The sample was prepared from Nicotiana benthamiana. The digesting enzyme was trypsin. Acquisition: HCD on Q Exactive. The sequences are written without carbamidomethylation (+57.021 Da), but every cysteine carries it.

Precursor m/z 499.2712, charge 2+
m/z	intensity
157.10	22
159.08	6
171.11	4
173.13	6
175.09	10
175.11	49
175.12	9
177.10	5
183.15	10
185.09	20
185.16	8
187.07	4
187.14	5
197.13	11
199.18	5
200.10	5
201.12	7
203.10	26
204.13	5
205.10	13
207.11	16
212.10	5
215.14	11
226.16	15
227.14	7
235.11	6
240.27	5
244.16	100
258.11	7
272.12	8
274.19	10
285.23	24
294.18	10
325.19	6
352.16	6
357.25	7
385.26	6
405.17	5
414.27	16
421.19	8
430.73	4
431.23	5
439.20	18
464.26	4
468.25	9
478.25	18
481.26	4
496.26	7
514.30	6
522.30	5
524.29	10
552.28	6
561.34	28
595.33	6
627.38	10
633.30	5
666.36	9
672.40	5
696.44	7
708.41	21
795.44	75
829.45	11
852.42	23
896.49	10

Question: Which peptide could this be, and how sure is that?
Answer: TTSFFGLPK (0.99)

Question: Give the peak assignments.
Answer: 244.16 is y2, 357.25 is y3, 414.27 is y4, 561.34 is y5, 708.41 is y6, 795.44 is y7, 896.49 is y8, 203.10 is b2, 226.16 is y2-H2O, 227.14 is y2-NH3, 185.09 is b2-H2O, 272.12 is b3-H2O, 175.11 is a2, 171.11 is int(GL), 177.10 is int(FG-CO), 205.10 is int(FG), 207.11 is int(SF-CO), 235.11 is int(SF), 352.16 is int(FFG), 439.20 is int(SFFG)

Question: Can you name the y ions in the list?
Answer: y2, y3, y4, y5, y6, y7 and y8.

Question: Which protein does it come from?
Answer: Uncharacterized protein LOC104227478 (LOC104227478, A0A1U7WDH5, Nicotiana sylvestris), residues 109 to 117 (shared; other genes: 2).

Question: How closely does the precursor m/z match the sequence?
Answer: By calculation the m/z is 499.2713, which means an error of -0.2 ppm.

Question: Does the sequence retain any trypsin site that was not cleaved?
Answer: The peptide contains none.